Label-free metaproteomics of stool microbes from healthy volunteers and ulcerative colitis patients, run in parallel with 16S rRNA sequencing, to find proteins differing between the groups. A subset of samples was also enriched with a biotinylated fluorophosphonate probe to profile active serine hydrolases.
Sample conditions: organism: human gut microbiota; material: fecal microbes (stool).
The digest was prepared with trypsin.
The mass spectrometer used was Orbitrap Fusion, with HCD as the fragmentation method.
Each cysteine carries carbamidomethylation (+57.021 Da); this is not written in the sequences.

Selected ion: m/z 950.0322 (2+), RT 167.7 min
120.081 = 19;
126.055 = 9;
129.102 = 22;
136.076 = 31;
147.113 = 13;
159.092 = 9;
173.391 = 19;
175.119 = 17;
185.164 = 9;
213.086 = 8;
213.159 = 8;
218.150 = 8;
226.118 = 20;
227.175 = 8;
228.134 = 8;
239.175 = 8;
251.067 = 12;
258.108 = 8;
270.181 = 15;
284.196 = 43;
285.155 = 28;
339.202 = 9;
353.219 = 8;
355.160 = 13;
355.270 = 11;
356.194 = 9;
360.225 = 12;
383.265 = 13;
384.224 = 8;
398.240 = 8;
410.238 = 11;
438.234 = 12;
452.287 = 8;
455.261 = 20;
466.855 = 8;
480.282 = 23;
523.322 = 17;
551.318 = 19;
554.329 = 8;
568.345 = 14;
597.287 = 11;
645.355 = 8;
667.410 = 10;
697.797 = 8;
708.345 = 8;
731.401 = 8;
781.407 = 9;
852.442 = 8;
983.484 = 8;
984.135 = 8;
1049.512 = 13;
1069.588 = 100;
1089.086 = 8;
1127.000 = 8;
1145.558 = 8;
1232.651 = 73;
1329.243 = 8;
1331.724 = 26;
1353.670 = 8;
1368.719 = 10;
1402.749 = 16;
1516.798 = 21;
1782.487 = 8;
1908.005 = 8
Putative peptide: IGLVNAVYPQEELLAAAK
Est. probability: 0.99
Calculated mass: 1898.0513 Da
Intensity explained: 62%
Backbone bonds with an ion: 9 of 17
Observed mass: 1898.050 Da
Ions assigned:
1069.588 → y10
1232.651 → y11
284.196 → b3
136.076 → imm. Y
285.155 → internal-VNA
1331.724 → y12
480.282 → b5-NH3
129.102 → y1-H2O
1516.798 → y14
226.118 → internal-PQ
551.318 → b6-NH3
1402.749 → y13
270.181 → internal-GLV
568.345 → b6
383.265 → b4
355.160 → internal-PQE
147.113 → y1
360.225 → y4
597.287 → internal-PQEEL
355.270 → a4
667.410 → b7
185.164 → internal-LV-CO
398.240 → internal-LVNA
384.224 → internal-GLVN
227.175 → internal-LL
213.159 → internal-LV
218.150 → y2
258.108 → internal-QE